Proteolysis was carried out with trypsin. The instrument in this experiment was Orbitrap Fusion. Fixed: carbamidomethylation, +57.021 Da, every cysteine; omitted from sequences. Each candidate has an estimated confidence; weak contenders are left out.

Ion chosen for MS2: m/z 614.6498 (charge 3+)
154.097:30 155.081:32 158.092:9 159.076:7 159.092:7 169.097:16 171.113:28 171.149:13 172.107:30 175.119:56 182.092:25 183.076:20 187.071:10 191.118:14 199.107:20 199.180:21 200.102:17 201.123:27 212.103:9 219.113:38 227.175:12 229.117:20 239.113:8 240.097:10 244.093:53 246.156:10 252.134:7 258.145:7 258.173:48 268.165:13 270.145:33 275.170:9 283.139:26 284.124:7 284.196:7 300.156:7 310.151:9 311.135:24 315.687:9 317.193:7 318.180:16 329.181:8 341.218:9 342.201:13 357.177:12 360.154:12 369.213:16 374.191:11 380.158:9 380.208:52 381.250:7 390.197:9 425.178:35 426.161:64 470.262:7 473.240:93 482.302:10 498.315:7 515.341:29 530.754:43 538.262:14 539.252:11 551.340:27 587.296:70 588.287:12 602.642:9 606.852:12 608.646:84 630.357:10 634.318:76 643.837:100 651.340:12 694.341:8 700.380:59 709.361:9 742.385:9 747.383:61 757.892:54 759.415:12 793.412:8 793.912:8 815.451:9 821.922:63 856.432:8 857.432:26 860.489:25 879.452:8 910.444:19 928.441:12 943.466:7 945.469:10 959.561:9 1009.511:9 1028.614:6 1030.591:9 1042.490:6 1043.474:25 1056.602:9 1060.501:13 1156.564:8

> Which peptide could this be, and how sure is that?
QAGADILIDADEDLRAR
Estimated confidence: secure

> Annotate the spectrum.
158.09  y(1)-NH3
159.08  internal-AD-CO
172.11  a(2)
175.12  y(1)
182.09  b(2)-H2O
183.08  b(2)-NH3
187.07  internal-AD
199.18  internal-IL-CO
200.10  b(2)
201.12  internal-DI-CO
227.18  internal-IL
229.12  internal-DI
239.11  b(3)-H2O
240.10  b(3)-NH3
244.09  internal-GAD
246.16  y(2)
258.17  y(4) 2+
300.16  internal-ADI
310.15  b(4)-H2O
311.14  b(4)-NH3
315.69  y(5) 2+
342.20  internal-DIL
357.18  internal-GADI
380.21  y(6) 2+
425.18  b(5)-H2O
426.16  b(5)-NH3
473.24  y(8) 2+
498.32  y(4)-NH3
515.34  y(4)
530.75  y(9) 2+
538.26  b(6)-H2O
587.30  y(10) 2+
608.65  p-H2O 3+
643.84  y(11) 2+
651.34  b(7)-H2O
700.38  y(12) 2+
742.39  y(6)-NH3
757.89  y(13) 2+
759.42  y(6)
793.41  y(14) 2+
793.91  y(14) 2+ M+1
821.92  y(15) 2+
856.43  y(7)-H2O
879.45  b(9)-H2O
928.44  y(8)-NH3
945.47  y(8)
1042.49  y(9)-H2O
1043.47  y(9)-NH3
1060.50  y(9)
1156.56  y(10)-NH3